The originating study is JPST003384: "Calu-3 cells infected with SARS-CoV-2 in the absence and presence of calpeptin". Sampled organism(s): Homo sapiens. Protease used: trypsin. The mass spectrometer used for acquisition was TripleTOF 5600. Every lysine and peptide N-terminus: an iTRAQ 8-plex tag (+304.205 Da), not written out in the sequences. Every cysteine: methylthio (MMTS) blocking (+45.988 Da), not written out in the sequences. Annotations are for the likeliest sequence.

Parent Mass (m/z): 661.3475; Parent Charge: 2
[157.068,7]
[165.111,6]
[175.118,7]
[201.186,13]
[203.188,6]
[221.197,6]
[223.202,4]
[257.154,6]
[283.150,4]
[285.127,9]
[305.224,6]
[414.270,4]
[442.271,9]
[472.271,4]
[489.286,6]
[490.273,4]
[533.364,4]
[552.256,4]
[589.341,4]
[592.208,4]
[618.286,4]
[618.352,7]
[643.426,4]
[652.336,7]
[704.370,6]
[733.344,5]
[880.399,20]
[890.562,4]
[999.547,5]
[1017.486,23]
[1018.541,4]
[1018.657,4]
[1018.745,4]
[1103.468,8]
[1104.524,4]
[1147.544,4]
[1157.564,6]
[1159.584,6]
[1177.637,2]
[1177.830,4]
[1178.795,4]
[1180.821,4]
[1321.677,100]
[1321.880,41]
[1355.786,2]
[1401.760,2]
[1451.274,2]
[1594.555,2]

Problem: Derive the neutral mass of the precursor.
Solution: 1320.680 Da, calculated as (m/z − 1.00728) × 2.

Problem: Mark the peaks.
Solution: 1321.677 = prec, 880.399 = y7, 442.271 = b1, 175.118 = y1, 652.336 = prec-18^2+, 489.286 = y4, 704.370 = b3, 733.344 = y6, 414.270 = a1, 589.341 = b2

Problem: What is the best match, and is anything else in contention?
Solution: HFDETVNR [highly likely]

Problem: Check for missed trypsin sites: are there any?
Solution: Zero.

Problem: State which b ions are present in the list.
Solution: b1, b2 and b3.